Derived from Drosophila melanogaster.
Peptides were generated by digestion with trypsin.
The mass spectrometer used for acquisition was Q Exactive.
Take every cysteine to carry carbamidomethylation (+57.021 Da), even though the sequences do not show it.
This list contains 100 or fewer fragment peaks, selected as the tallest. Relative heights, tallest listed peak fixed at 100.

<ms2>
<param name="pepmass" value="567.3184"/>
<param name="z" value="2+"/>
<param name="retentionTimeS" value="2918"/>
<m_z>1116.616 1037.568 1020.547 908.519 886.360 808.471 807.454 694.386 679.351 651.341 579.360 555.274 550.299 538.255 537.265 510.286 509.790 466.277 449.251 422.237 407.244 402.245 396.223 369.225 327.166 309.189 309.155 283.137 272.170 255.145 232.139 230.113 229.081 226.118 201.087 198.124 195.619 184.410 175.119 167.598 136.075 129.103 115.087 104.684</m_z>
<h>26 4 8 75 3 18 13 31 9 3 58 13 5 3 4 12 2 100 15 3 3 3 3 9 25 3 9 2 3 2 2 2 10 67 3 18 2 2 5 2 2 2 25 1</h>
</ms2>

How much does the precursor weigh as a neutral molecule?
By the relation M = (m/z − 1.00728) × 2, M is 1132.622 Da.

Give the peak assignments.
466.277: y4, 908.519: y8, 226.118: b2, 579.360: y5, 694.386: y6, 327.166: b3, 198.124: a2, 449.251: y4-NH3, 555.274: b5, 309.155: b3-H2O, 369.225: y3, 175.119: y1, 537.265: b5-H2O, 422.237: b4-H2O, 538.255: b5-NH3, 272.170: y2, 255.145: y2-NH3, 509.790: y9-H2O^2, 230.113: internal QT

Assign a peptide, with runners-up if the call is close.
- PQTIDIPPPR (confidence 0.99)

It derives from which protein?
Sperm protein (Mst98Ca, Q24403), residues 145 to 154 (not unique: other genes encoding it, 1).